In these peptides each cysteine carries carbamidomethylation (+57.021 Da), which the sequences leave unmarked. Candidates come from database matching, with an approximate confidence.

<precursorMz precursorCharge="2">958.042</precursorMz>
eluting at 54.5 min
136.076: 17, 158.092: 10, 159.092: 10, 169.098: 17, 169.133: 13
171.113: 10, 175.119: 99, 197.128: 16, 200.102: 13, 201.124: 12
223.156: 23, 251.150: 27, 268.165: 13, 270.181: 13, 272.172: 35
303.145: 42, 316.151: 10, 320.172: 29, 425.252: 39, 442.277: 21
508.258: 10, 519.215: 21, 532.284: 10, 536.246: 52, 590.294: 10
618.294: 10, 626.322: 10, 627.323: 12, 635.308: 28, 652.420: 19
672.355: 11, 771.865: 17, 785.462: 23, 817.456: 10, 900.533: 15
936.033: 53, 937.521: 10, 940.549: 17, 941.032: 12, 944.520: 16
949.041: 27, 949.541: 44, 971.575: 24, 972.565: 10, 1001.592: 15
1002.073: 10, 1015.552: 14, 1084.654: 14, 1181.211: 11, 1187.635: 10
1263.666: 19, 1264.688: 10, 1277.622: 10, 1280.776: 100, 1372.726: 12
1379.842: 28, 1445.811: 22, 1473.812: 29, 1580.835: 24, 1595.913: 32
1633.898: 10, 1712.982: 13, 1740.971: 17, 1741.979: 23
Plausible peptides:
1. YRSEVPVLAFTPIPAVR (0.99)
Modified residues: none
Chemical formula: C90H143N23O23
Matched intensity: 67%
Bonds covered: 9 of 16
Protein's organism: Frankia alni
Precursor neutral mass: 1914.069 Da
Annotated peaks:
m/z 175.119: y1
m/z 442.277: y4
m/z 652.420: y6
m/z 900.533: y8
m/z 971.575: y9
m/z 1084.654: y10
m/z 1280.776: y12
m/z 1379.842: y13
m/z 1595.913: y15
m/z 320.172: b2
m/z 536.246: b4
m/z 635.308: b5
m/z 944.520: b8
m/z 1015.552: b9
m/z 1263.666: b11
m/z 1473.812: b13
m/z 1740.971: b16
m/z 158.092: y1-NH3
m/z 425.252: y4-NH3
m/z 303.145: b2-NH3
m/z 519.215: b4-NH3
m/z 618.294: b5-NH3
m/z 672.355: b12-NH3 2+
m/z 1445.811: a13
m/z 1712.982: a16
m/z 949.041: precursor-H2O 2+
m/z 949.541: precursor-NH3 2+
m/z 169.098: internal PA
m/z 169.133: internal VP-CO
m/z 171.113: internal AV
m/z 197.128: internal VP
m/z 268.165: internal PAV
m/z 316.151: internal SEV
m/z 136.076: imm(Y)
m/z 1741.979: b16 isotope

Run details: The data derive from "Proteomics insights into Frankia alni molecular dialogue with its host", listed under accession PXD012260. Sample source (organism): Frankia alni ACN14a. Sample details: strain: ACN14a. The peptides result from digestion with trypsin. Instrument of acquisition: Q Exactive.